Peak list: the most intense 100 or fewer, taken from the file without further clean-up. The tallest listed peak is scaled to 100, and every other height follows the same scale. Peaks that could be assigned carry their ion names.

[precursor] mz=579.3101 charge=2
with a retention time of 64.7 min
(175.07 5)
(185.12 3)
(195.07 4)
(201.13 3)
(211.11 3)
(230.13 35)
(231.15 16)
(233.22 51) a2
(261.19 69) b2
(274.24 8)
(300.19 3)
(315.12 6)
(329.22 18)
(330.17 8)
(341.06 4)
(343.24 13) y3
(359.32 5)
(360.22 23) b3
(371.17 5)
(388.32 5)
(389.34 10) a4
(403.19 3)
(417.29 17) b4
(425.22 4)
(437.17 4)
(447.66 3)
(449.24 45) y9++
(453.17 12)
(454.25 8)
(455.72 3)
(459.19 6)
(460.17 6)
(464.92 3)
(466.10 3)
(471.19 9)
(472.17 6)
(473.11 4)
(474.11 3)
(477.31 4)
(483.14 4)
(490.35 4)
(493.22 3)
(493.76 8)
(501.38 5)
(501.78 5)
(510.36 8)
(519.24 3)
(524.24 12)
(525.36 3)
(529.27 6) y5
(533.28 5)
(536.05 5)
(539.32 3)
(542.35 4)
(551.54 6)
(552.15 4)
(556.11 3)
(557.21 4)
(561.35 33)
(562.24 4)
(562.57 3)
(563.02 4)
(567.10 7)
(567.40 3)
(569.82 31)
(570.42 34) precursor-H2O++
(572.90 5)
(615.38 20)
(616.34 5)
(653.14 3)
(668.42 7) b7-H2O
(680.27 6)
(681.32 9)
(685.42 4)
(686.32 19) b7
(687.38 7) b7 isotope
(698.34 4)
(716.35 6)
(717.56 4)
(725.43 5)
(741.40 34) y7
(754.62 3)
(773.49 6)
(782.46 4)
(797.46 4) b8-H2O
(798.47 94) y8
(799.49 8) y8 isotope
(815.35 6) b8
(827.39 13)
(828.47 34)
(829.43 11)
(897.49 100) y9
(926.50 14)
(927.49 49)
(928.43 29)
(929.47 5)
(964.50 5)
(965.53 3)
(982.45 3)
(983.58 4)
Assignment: FLVGPDGEPVK
How sure: confident
Close rivals: none
Elemental formula: C54H84N12O16
Theoretical neutral mass: 1156.6128 Da
Precursor mass error: -6.2 ppm
Explained intensity: 46%
Cleavages seen: 6 of 10
Residues whose order the peaks leave open: F1-L2, P5-D6, P9-K11

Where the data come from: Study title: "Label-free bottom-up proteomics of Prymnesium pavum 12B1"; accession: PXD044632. The sample was sourced from Prymnesium parvum. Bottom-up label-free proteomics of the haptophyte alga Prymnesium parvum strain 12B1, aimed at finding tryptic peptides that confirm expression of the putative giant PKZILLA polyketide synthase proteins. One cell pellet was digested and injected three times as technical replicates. Digest: trypsin. Acquisition details: instrument Orbitrap Fusion, fragmentation CID. Fragment m/z values are accurate only to about 0.5.